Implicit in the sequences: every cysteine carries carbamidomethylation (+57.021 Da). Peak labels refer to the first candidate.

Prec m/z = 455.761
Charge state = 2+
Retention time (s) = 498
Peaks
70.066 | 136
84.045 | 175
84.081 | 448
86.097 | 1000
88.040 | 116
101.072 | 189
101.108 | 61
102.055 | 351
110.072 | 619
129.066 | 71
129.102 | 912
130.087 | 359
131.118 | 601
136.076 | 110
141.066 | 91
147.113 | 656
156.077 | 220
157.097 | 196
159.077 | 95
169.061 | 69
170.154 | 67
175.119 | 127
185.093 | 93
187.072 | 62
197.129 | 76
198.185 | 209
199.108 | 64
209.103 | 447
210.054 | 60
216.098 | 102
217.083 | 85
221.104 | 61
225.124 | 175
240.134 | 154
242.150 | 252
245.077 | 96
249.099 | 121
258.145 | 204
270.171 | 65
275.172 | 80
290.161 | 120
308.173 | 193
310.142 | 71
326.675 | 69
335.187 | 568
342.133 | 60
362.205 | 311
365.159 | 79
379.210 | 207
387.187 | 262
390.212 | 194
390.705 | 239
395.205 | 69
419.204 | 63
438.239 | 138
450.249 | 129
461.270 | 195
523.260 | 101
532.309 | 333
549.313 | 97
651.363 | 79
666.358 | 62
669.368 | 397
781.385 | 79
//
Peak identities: 84.045 immonium Q-NH3; 84.081 immonium K-NH3; 86.097 immonium L/I; 101.072 immonium Q; 101.108 immonium K; 110.072 immonium H; 129.102 y1-H2O; 130.087 y1-NH3; 147.113 y1; 209.103 int. HA; 216.098 int. SQ; 225.124 b2-NH3; 242.150 b2; 258.145 y2-NH3; 275.172 y2; 308.173 int. HAV; 326.675 y6-NH3++; 335.187 y6++; 362.205 y3; 379.210 b3; 390.212 y7-H2O++; 390.705 y7-NH3++; 395.205 int. HAVS; 450.249 b4; 461.270 y4; 532.309 y5; 549.313 b5; 651.363 y6-H2O; 669.368 y6
Candidate: LQHAVSQK - very strong
Intensity explained: 66% | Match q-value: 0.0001 | Protein match: Polypeptide N-acetylgalactosaminyltransferase 5 (gly-5, Q95ZJ1) | Protein positions: 575-582 | Species: Caenorhabditis elegans | Observed mass: 909.507 Da | Stretches of unproven order: L1-Q2

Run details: The study covers Caenorhabditis elegans and Homo sapiens. The digesting enzyme was trypsin. Instrument: Q Exactive HF, HCD.